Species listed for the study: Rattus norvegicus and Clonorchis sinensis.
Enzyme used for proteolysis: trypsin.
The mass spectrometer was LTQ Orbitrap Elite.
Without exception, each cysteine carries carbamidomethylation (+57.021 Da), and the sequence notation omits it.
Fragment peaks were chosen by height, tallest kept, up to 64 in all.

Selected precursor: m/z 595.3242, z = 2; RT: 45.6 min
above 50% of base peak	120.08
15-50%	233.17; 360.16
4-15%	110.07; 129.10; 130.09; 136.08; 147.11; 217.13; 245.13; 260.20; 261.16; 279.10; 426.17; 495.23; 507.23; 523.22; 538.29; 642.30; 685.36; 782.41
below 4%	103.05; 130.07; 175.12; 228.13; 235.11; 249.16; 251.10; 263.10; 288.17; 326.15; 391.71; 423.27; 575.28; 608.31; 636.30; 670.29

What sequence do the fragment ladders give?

Given a precursor m/z of 595.3242 and a charge of 2+, the neutral mass equals 1188.634 Da.

Take water plus a proton (19.018) as the start and read the y series from the C-terminus:
y1 147.11: +128.09 = K
y2 260.20: +113.09 = L/I
y3 423.27: +163.07 = Y
y4 538.29: +115.02 = D
y5 685.36: +147.07 = F
y6 782.41: +97.05 = P
The gap from the last y ion to the whole peptide (MH+) is 407.23, which corresponds to residues not identified by this step

The steps fix {407.23}PFDYLK, where a mass stands for residues that they leave open. Mass does not tell L from I, so L stands for either.

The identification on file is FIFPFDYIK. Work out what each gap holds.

407.23: FIF, 407.221 by calculation
The whole peptide comes to 1188.622 Da, against 1188.634 measured.

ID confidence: 99%
Assignments: [(120.08, "imm(F)"), (233.17, "a2"), (360.16, "PFD internal"), (217.13, "FP-CO internal"), (136.08, "imm(Y)"), (245.13, "FP internal"), (523.22, "PFDY internal"), (147.11, "y1"), (261.16, "b2"), (782.41, "y6"), (129.10, "y1-H2O"), (260.20, "y2"), (279.10, "DY internal"), (507.23, "FPFD internal"), (685.36, "y5"), (538.29, "y4"), (426.17, "FDY internal"), (130.09, "y1-NH3"), (423.27, "y3"), (251.10, "DY-CO internal"), (263.10, "FD internal"), (636.30, "PFDYI internal"), (391.71, "y6++"), (235.11, "FD-CO internal")]